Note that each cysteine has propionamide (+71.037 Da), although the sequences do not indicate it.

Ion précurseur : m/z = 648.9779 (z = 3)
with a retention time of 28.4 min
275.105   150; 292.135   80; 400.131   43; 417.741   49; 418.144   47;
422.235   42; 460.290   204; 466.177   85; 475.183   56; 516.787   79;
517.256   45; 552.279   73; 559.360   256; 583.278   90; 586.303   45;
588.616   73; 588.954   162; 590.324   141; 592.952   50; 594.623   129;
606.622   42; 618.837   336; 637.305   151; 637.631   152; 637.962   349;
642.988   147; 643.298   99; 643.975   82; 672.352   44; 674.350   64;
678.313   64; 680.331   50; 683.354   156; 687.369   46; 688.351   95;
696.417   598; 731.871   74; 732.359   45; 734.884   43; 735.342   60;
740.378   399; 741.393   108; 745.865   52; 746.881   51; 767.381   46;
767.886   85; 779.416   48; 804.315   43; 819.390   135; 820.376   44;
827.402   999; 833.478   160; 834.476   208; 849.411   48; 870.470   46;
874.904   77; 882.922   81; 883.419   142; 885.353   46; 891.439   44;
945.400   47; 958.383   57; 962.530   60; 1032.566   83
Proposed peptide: YQCNEGFAQHHVATIR
Probability correct: 99%
Could also be: none
Formula: C84H125N27O25S
Calculated mass: 1943.9061 Da
Matched intensity: 57%
Protein: Neurocan core protein (NCAN, O14594)
Organism: Homo sapiens
Measured neutral mass: 1943.912 Da
Order not fixed by the main ion series: A8-Q9, A13-R16
Annotation:
- y4, 460.290
- y5 +V, 559.360
- y6 +H, 696.417
- y7 +H, 833.478
- y9 +AQ, 1032.566
- y9^2, 516.787
- y10^2 +F, 590.324
- y11^2 +G, 618.837
- y12^2 +E, 683.354
- y13^2 +N, 740.378
- y14^2 +C, 827.402
- y15^2 +Q, 891.439
- y15^3, 594.623
- b3 +YQC, 466.177
- y12-H2O^2, 674.350
- y13-NH3^2, 731.871
- y15-NH3^2, 882.922
- b2-NH3, 275.105
- precursor-NH3^3, 643.298
- int(CNE-H2O), 400.131
- int(CNE), 418.144
- y15-NH3^2+i, 883.419

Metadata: The biological source of the sample is Homo sapiens. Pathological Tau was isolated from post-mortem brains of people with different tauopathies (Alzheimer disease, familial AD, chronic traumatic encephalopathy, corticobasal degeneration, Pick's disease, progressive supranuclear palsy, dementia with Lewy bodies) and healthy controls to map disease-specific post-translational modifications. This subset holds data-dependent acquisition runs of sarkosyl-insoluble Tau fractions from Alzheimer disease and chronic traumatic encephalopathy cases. Conditions of this sample: material: cerebral cortex; clinical group: Alzheimer disease; extract: sarkosyl-insoluble fraction. Protease for the digest: trypsin. MS/MS acquired on timsTOF Pro.